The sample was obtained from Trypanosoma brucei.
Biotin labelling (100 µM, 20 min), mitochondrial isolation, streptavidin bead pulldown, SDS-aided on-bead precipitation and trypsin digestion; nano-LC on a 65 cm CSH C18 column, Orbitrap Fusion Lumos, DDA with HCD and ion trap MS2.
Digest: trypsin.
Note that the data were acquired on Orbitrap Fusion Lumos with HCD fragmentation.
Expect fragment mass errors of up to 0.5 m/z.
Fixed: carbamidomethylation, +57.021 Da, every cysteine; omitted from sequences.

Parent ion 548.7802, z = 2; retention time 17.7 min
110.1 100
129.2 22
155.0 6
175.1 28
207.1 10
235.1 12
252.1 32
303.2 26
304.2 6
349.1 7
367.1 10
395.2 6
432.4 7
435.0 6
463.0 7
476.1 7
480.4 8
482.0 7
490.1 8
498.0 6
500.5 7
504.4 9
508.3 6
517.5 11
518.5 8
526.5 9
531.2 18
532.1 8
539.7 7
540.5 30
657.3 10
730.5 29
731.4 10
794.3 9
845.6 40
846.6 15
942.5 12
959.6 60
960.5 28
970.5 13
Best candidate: HNDGGALEKR (secure, 99%)
PTMs: none
Elemental formula: C44H73N17O16
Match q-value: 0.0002
Source protein: Mitochondrial RNA binding complex 1 subunit (Tb04.1D20.380, Q57Y19)
Position in protein: 131-140
Organism: Trypanosoma brucei
Assignments: 959.6 y9 | 845.6 y8 | 252.1 b2 | 730.5 y7 | 175.1 y1 | 960.5 y9 isotope | 303.2 y2 | 846.6 y8 isotope | 235.1 b2-NH3 | 942.5 y9-NH3 | 731.4 y7 isotope | 367.1 b3 | 794.3 b8 | 480.4 y9²⁺ | 432.4 y3 | 349.1 b3-H2O